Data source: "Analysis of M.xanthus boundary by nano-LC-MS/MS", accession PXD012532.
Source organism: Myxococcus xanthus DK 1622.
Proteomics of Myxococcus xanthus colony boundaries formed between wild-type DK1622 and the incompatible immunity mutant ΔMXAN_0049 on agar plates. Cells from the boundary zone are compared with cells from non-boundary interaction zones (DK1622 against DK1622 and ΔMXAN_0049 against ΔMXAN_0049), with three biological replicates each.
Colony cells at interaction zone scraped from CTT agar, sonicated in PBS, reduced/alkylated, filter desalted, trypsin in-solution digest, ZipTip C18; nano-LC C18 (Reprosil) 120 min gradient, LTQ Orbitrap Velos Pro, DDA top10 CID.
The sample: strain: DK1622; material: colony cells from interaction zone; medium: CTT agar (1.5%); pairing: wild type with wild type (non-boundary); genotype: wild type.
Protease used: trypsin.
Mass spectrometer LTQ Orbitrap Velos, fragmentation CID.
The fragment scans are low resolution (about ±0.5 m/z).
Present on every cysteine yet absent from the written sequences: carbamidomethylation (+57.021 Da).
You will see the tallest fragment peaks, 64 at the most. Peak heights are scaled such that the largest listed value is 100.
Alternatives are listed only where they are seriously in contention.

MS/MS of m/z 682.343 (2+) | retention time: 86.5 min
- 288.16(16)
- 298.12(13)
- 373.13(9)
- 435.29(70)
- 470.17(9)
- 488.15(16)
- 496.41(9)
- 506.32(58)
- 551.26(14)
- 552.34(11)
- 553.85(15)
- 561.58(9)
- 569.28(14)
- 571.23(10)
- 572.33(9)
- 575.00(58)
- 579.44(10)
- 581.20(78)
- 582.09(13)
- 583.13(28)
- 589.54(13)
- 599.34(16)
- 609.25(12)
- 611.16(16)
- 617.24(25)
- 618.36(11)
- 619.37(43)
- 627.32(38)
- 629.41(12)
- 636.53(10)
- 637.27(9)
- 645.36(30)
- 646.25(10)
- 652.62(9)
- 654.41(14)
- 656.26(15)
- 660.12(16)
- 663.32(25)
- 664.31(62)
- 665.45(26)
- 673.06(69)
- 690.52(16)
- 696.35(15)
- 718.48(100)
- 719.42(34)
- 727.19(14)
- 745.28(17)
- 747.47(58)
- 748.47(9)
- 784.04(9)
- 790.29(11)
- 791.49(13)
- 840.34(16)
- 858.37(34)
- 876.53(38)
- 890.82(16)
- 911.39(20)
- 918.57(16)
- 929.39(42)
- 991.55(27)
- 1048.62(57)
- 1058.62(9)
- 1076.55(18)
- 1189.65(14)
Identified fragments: {"a3 or y2": 288.16, "b3-H2O": 298.12, "b4": 373.13, "y3": 435.29, "b5-H2O": 470.17, "b5": 488.15, "y9++": 496.41, "y4": 506.32, "y11++": 581.20, "b6": 617.24, "b6 isotope": 618.36, "y5": 619.37, "b7-H2O": 656.26, "precursor-H2O++": 673.06, "y6": 690.52, "b8": 745.28, "y7": 747.47, "y7 isotope": 748.47, "b9-H2O": 840.34, "b9": 858.37, "y8": 876.53, "b10-H2O": 911.39, "b10": 929.39, "y9": 991.55, "y10": 1048.62, "b11": 1076.55, "b12": 1189.65}
Peptide candidates:
  DSLGDEGALAFIR 0.99
Molecular formula: C59H94N16O21; Monoisotopic mass: 1362.6779 Da; Matched intensity: 52%; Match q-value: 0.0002; Protein: Long-chain-fatty-acid CoA ligase (MXAN_1528, Q1DC43); Measured neutral mass: 1362.671 Da